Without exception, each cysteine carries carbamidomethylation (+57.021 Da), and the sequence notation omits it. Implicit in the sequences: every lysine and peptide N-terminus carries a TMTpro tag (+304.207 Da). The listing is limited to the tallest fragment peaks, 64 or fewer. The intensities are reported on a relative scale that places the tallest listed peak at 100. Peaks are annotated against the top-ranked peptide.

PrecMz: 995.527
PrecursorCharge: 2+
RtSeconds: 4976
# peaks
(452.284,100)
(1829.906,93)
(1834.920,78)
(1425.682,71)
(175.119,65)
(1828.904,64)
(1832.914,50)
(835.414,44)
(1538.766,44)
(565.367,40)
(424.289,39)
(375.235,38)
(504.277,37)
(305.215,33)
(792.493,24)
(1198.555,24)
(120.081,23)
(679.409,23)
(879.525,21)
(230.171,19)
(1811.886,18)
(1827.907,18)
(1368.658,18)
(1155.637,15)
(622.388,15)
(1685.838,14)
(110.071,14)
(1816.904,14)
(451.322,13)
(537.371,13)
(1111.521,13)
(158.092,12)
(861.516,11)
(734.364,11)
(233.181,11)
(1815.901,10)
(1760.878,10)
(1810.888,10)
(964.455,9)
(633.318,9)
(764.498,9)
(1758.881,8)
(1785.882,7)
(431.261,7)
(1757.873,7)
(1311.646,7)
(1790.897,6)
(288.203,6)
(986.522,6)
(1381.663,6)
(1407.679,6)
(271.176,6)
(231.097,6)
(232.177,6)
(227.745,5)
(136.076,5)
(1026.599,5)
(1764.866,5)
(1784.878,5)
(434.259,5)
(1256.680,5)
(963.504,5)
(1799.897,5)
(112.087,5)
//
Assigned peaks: 175.119 = y1, 288.203 = y2, 375.235 = y3, 504.277 = y4, 633.318 = y5, 734.364 = y6, 835.414 = y7, 964.455 = y8, 1111.521 = y9, 1198.555 = y10, 1311.646 = y11, 1368.658 = y12, 1425.682 = y13, 1538.766 = y14, 452.284 = b1, 565.367 = b2, 622.388 = b3, 679.409 = b4, 792.493 = b5, 879.525 = b6, 1026.599 = b7, 1155.637 = b8, 1256.680 = b9, 158.092 = y1-NH3, 271.176 = y2-NH3, 1407.679 = y13-H2O, 861.516 = b6-H2O, 424.289 = a1, 537.371 = a2, 764.498 = a5, 986.522 = precursor-H2O^2, 231.097 = internal ET, 112.087 = immonium R-NH3, 120.081 = immonium F, 305.215 = intact tag
Proposed peptides:
  FIGGLSFETTEESLR (confidence 99%)
Formula: C83[13C]7H141N19[15N]2O29
Theoretical neutral mass: 1989.0380 Da
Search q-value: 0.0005
Protein match: Heterogeneous nuclear ribonucleoproteins A2/B1 (HNRNPA2B1, P22626)
Protein positions: 24-38
Taxon: Homo sapiens
Measured neutral mass: 1989.039 Da
Cleavage: one end was not made by the enzyme
Order taken from the database: none

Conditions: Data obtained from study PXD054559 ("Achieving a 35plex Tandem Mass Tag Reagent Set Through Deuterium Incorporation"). The biological material was derived from Homo sapiens. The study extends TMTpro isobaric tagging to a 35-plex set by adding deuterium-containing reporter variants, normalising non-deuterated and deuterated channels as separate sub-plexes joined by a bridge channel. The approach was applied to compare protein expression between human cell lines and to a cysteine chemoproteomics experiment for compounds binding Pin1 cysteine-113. Conditions of this sample: material: cells. Cleavage enzyme: trypsin. Spectra were acquired by HCD fragmentation.